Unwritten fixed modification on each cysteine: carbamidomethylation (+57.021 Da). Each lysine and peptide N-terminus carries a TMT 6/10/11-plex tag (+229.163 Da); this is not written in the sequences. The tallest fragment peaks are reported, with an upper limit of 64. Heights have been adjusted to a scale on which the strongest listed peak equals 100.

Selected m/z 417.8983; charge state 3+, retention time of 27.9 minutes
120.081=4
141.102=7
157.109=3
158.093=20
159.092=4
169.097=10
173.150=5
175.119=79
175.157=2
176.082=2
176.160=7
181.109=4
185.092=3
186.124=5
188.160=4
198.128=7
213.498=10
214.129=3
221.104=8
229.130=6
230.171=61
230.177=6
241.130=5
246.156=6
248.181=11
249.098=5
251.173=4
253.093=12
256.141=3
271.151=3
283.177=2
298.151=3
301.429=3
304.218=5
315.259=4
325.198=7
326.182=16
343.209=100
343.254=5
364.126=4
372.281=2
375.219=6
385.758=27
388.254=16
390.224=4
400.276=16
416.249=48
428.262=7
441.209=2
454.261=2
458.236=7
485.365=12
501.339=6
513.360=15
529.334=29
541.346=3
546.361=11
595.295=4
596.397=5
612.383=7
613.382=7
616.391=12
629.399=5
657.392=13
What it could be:
- WLQHDPAR (99%)
Calculated mass: 1250.6723 Da; Explained intensity: 64%; Bonds covered: 7 of 7; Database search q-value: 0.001
Annotation: 175.119 (y(1)+); 246.156 (y(2)+); 343.209 (y(3)+); 458.236 (y(4)+); 595.295 (y(5)+); 298.151 (y(5)++); 416.249 (b(1)+); 529.334 (b(2)+); 657.392 (b(3)+); 157.109 (y(1)-H2O+); 158.093 (y(1)-NH3+); 229.130 (y(2)-NH3+); 325.198 (y(3)-H2O+); 326.182 (y(3)-NH3+); 441.209 (y(4)-NH3+); 388.254 (a(1)+); 501.339 (a(2)+); 629.399 (a(3)+); 141.102 (int(PA-CO)); 169.097 (int(PA)); 253.093 (int(HD)); 159.092 (imm. W); 230.171 (tag ion)

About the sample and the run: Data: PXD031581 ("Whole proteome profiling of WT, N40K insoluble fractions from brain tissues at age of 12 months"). The sample was taken from Mus musculus. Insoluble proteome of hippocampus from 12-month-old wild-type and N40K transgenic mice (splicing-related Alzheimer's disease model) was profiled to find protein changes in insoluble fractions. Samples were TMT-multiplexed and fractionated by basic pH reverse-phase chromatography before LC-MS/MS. Conditions of this sample: run type: fraction series; material: hippocampus; time: 12 months of age; extract: RIPA-insoluble fraction (8 M urea, 2% SDS); tmt mix: wild type and N40K transgenic; fraction: 15. Digested with trypsin. MS/MS on Q Exactive HF, fragmentation by HCD.